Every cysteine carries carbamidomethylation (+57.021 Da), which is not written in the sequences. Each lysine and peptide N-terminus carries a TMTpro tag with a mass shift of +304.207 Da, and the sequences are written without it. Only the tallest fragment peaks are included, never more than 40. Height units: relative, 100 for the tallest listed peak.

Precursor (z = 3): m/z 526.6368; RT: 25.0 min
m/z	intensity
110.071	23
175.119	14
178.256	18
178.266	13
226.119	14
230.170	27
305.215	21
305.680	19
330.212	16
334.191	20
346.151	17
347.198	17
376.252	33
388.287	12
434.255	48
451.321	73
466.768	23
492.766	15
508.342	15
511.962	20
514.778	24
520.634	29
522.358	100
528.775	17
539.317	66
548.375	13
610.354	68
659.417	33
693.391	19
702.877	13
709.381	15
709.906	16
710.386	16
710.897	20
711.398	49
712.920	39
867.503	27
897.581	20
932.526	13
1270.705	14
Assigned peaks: [(110.071, "H immonium"), (305.215, "whole tag"), (330.212, "y3 2+"), (346.151, "int(E[-18.0106]PH)"), (347.198, "y7 3+"), (376.252, "b1"), (434.255, "y5 2+"), (451.321, "y1"), (520.634, "precursor-H2O 3+"), (522.358, "y2"), (528.775, "b7 2+"), (539.317, "b2"), (610.354, "b3"), (659.417, "y3"), (693.391, "b4-H2O"), (711.398, "b4"), (867.503, "y5")]
Shortlist:
#1 AYATE[-18.0106]PHAK - 45%
#2 AYATPE[-18.0106]HAK - 25%
#3 AYAT[-18.0106]EPHAK - 15%
Measured neutral mass: 1576.889 Da

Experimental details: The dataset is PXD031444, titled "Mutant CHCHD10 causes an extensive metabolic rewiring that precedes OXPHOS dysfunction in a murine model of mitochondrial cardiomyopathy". Sample species: Mus musculus. Conditions of this sample: material: heart. Digestion was done with trypsin. Note that the data were acquired on Orbitrap Fusion Lumos with HCD fragmentation.